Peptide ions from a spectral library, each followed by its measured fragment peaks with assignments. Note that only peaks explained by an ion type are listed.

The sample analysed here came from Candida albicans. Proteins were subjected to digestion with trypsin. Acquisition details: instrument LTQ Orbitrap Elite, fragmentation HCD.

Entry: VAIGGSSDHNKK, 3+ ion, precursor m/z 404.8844
143.1188 | 999 [a2] / 157.1346 | 759 [int. AI-CO] / 929.4484 | 724 [y9] / 129.1033 | 691 [y1-H2O] / 465.2283 | 687 [y9++] / 171.1136 | 676 [b2] / 147.1137 | 536 [y1] / 110.0723 | 453 [immonium H] / 130.0873 | 390 [y1-NH3] / 456.2254 | 213 [y9-H2O++]
526.3120 | 205 [y4] / 436.7197 | 191 [y8++] / 185.1295 | 187 [int. AI] / 522.2740 | 179 [y10++ M+1] / 521.7686 | 154 [y10++] / 408.2050 | 152 [y7++] / 389.2520 | 135 [y3] / 911.4370 | 122 [y9-H2O] / 728.3656 | 117 [y6] / 252.1098 | 100 [int. HN]
815.4072 | 97 [y7] / 115.0509 | 95 [int. GG] / 243.1461 | 93 [int. NK] / 641.3371 | 89 [y5] / 364.6901 | 71 [y6++]
Probability correct: 99%

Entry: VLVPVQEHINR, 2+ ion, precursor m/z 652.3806
213.1609 | 999 [b2] / 992.5327 | 896 [y8] / 185.1659 | 568 [a2] / 496.7701 | 525 [y8++] / 102.0559 | 264 [immonium E] / 796.4105 | 233 [y6] / 101.0719 | 177 [immonium Q] / 110.0722 | 171 [immonium H] / 539.3107 | 164 [y4] / 175.1198 | 132 [y1]
895.4792 | 111 [y7] / 668.3502 | 110 [y5] / 1091.6013 | 94 [y9] / 546.3070 | 93 [y9++] / 289.1630 | 71 [y2] / 325.1888 | 69 [int. PVQ] / 390.1985 | 68 [y6-NH3++] / 488.2592 | 65 [y8-NH3++]
Probability correct: 99%

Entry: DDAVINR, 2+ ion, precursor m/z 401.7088
175.1201 | 999 [y1] / 231.0625 | 824 [b2] / 501.3179 | 483 [y4] / 572.3557 | 469 [y5] / 203.0674 | 433 [a2] / 302.0996 | 268 [b3] / 272.1384 | 257 [y2-NH3] / 289.1647 | 191 [y2] / 158.0923 | 176 [y1-NH3] / 385.2224 | 124 [y3-NH3]
112.0881 | 104 [immonium R-NH3] / 274.1044 | 95 [a3]
Probability correct: 85%

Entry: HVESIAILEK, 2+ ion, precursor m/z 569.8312
110.0723 | 999 [immonium H] / 129.1032 | 496 [y1-H2O] / 147.1137 | 376 [y1] / 209.1413 | 277 [a2] / 130.0871 | 245 [y1-NH3] / 237.1364 | 174 [b2] / 637.3354 | 148 [b6] / 258.1458 | 107 [y2-H2O] / 102.0559 | 96 [immonium E] / 750.4186 | 83 [b7]
389.2417 | 68 [y3] / 902.5274 | 59 [y8] / 276.1574 | 57 [y2] / 401.2074 | 56 [int. ESIA] / 348.1693 | 55 [b3-H2O]
Probability correct: 99%

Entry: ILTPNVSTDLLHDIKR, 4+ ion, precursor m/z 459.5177
668.3883 | 999 [y5] / 110.0723 | 888 [immonium H] / 175.1201 | 763 [y1] / 199.1818 | 750 [a2] / 334.6975 | 567 [y5++] / 599.3382 | 540 [y10++] / 531.3292 | 522 [y4] / 781.4738 | 440 [y6] / 555.8204 | 439 [y9++] / 227.1769 | 430 [b2]
416.3003 | 365 [y3] / 311.1738 | 333 [int. PNV] / 447.7823 | 330 [y7++] / 304.1158 | 304 [int. STD] / 505.2955 | 293 [y8++] / 539.3231 | 253 [b5] / 328.2261 | 250 [b3] / 391.2404 | 238 [y6++] / 286.1050 | 178 [int. STD-H2O] / 330.1683 | 174 [int. TDL]
521.3150 | 164 [b5-H2O] / 1009.5842 | 144 [y8] / 303.2165 | 144 [y2]
Probability correct: 99%